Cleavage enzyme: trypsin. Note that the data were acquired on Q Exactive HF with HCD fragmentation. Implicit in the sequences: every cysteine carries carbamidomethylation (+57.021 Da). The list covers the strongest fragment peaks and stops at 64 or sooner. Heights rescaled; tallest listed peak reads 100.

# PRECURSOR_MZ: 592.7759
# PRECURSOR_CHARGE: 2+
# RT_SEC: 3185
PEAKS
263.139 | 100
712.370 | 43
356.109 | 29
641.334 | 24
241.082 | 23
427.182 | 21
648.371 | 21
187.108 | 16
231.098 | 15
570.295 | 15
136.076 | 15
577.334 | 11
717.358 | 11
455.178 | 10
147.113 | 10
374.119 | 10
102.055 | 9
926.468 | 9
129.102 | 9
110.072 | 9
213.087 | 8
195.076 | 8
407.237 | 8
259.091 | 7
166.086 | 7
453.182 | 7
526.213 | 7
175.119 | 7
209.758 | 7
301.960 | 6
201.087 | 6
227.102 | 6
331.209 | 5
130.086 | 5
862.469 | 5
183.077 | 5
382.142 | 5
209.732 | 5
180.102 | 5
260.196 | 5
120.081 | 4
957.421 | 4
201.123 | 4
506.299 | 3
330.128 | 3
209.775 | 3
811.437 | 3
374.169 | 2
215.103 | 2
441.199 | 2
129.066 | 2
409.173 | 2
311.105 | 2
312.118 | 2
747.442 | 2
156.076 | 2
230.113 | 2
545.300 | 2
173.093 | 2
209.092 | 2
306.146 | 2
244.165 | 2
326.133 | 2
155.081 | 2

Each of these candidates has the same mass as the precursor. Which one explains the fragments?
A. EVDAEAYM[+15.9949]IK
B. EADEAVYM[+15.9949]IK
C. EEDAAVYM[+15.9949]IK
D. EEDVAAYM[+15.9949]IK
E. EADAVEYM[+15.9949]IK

D, i.e. EEDVAAYM[+15.9949]IK.

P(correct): 90%
Peak assignments: 102.055 -> a1, 129.102 -> y1-H2O, 130.086 -> y1-NH3, 136.076 -> imm. Y, 147.113 -> y1, 187.108 -> int. DV-CO, 215.103 -> int. DV, 231.098 -> a2, 241.082 -> b2-H2O, 259.091 -> b2, 260.196 -> y2, 306.146 -> int. AAY, 311.105 -> int. YM[+15.9949], 356.109 -> b3-H2O, 374.119 -> b3, 382.142 -> int. AYM[+15.9949], 407.237 -> y3, 453.182 -> int. AAYM[+15.9949], 455.178 -> b4-H2O, 506.299 -> y4-CH4SO, 526.213 -> b5-H2O, 570.295 -> y4, 577.334 -> y5-CH4SO, 641.334 -> y5, 648.371 -> y6-CH4SO, 712.370 -> y6, 747.442 -> y7-CH4SO, 811.437 -> y7, 862.469 -> y8-CH4SO, 926.468 -> y8